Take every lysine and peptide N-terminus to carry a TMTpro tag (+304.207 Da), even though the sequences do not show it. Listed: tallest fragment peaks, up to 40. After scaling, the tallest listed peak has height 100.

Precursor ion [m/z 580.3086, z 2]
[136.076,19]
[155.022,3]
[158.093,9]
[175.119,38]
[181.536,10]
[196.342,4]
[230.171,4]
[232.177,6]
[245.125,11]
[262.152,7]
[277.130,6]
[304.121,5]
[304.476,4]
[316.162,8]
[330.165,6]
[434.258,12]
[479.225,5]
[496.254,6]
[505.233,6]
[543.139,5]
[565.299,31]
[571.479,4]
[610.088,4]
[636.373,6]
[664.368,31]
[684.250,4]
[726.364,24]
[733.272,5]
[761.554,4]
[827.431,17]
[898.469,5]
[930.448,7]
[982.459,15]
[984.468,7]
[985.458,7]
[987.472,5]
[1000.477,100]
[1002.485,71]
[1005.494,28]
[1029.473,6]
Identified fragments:
y1 +R: 175.119
y2 +S: 262.152
y4 +YA: 496.254
y6 +MV: 726.364
b1 +E: 434.258
b2 +M: 565.299
b3 +V: 664.368
b4 +Y: 827.431
b5 +A: 898.469
y1-NH3: 158.093
y2-NH3: 245.125
y3-NH3: 316.162
y4-NH3: 479.225
a3: 636.373
Y immonium: 136.076
Ranking:
1) EMVYASR (confidence 0.99)
Modified residues: only the fixed ones
Formula: C44[13C]7H83N11[15N]2O15S
Precursor error: -0.1 ppm
Cleavages seen: 6 of 6
Order not fixed by the main ion series: none

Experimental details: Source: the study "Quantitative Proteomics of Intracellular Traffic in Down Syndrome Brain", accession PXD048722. Species: Mus musculus. The sample: strain: Ts65Dn x B6C3F1 offspring; material: cerebral cortex synaptic fraction; extract: Triton-insoluble synaptic fraction. Digested with trypsin. Instrument used: Orbitrap Fusion.